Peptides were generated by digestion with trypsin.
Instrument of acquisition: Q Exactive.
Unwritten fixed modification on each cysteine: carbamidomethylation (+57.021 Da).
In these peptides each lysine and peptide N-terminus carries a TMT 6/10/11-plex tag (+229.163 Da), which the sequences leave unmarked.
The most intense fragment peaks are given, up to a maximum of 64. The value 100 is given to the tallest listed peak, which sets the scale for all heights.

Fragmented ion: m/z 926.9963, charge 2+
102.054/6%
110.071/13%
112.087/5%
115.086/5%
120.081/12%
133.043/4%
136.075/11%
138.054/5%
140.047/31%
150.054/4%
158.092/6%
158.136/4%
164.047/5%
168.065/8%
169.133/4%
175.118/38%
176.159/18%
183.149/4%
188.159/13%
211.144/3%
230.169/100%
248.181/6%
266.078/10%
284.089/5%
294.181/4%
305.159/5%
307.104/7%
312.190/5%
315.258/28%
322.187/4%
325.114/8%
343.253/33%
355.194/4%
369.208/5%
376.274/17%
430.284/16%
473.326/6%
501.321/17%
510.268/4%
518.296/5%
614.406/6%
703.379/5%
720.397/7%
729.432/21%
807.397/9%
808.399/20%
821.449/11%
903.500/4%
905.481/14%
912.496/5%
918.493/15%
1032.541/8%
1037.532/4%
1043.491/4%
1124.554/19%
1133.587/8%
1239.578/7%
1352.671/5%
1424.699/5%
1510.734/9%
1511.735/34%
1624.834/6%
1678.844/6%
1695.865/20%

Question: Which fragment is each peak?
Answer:
* 175.118 = y1+ +R
* 322.187 = y2+ +F
* 510.268 = y4+ +TS
* 720.397 = y6+ +PL
* 821.449 = y7+ +T
* 1037.532 = y9+ +SE
* 1124.554 = y10+ +S
* 1239.578 = y11+ +D
* 1352.671 = y12+ +L
* 1510.734 = y14+ +SA
* 343.253 = b1+ +I
* 430.284 = b2+ +S
* 501.321 = b3+ +A
* 614.406 = b4+ +L
* 729.432 = b5+ +D
* 903.500 = b7+ +SS
* 1032.541 = b8+ +E
* 1133.587 = b9+ +T
* 158.092 = y1-NH3+
* 305.159 = y2-NH3+
* 703.379 = y6-NH3+
* 315.258 = a1+
* 473.326 = a3+
* 183.149 = int(PL-CO)
* 211.144 = int(PL)
* 294.181 = int(TPL-H2O)
* 312.190 = int(TPL)
* 102.054 = imm(E)
* 112.087 = imm(R-NH3)
* 120.081 = imm(F)
* 230.169 = whole tag

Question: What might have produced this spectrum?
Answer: ISALDSSETPLTSFR (prob. 0.99)

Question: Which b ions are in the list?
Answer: b1, b2, b3, b4, b5, b7, b8 and b9.

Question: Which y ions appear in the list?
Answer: y1, y2, y4, y6, y7, y9, y10, y11, y12 and y14.